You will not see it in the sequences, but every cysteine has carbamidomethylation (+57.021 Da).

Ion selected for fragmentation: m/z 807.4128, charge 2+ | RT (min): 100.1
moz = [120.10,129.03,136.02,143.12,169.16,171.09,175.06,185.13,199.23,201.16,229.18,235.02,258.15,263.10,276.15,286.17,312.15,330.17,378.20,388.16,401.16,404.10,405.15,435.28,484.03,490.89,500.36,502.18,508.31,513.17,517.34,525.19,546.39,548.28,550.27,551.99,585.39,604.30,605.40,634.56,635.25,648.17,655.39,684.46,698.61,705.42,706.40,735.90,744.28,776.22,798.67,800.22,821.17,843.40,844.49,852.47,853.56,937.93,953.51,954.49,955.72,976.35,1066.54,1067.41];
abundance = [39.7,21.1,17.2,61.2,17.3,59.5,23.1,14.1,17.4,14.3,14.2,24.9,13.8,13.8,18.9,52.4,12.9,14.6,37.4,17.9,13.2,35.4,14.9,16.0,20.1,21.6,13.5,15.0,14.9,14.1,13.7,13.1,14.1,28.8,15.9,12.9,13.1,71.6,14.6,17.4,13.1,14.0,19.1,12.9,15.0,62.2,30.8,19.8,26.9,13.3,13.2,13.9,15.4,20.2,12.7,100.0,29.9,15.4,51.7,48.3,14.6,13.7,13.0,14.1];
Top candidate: GLDFDLTFTSLQTR (firm, 99%)
Modifications: none | Calculated mass: 1612.8097 Da | Bonds covered: 11 of 13 | From protein: 2,3-bisphosphoglycerate-dependent phosphoglycerate mutase (gpmA, A0A147IM76) | Order not fixed by the main ion series: G1-L2, F4-D5
What each peak is: 120.10 (imm F), 143.12 (a2), 171.09 (b2), 175.06 (y1), 258.15 (a3 or y2-H2O), 276.15 (y2), 286.17 (b3), 404.10 (y3), 517.34 (y4), 548.28 (b5), 604.30 (y5), 605.40 (y5 M+1), 705.42 (y6), 706.40 (y6 M+1), 744.28 (b7-H2O), 798.67 (parent-H2O++), 852.47 (y7), 853.56 (y7 M+1), 953.51 (y8), 1066.54 (y9)

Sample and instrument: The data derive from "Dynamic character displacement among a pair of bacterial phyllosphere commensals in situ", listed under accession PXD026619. The study's record names Rhizobium sp. Leaf68 and Sphingomonas sp. Leaf257. The peptides come from proteins digested with trypsin. These are HCD spectra acquired on Orbitrap Fusion. The fragment scans are low resolution (about ±0.5 m/z).